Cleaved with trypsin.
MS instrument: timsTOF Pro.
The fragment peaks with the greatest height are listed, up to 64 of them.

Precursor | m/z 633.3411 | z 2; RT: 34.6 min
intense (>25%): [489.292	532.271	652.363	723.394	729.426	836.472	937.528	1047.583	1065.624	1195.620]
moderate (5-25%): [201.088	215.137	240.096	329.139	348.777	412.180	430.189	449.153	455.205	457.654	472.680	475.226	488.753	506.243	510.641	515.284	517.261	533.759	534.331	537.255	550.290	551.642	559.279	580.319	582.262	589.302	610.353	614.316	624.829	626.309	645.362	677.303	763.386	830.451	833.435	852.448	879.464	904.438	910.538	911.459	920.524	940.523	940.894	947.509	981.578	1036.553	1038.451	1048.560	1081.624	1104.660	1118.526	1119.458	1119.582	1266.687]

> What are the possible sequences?
AEQTIAYTLQK (near certain)

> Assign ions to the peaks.
201.088 b2 | 215.137 internal TI | 329.139 b3 | 412.180 b4-H2O | 430.189 b4 | 489.292 y4 | 589.302 y10-NH3++ | 614.316 b6 | 624.829 p-NH3++ | 652.363 y5 | 723.394 y6 | 836.472 y7 | 920.524 y8-NH3 | 937.528 y8 | 1047.583 y9-H2O | 1048.560 y9-NH3 | 1119.582 b10

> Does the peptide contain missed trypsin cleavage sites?
None were missed.

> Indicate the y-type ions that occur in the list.
y4, y5, y6, y7 and y8.

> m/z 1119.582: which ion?
Identity of m/z 1119.582: b10 - the first 10 residues (AEQTIAYTLQ), charge 1+.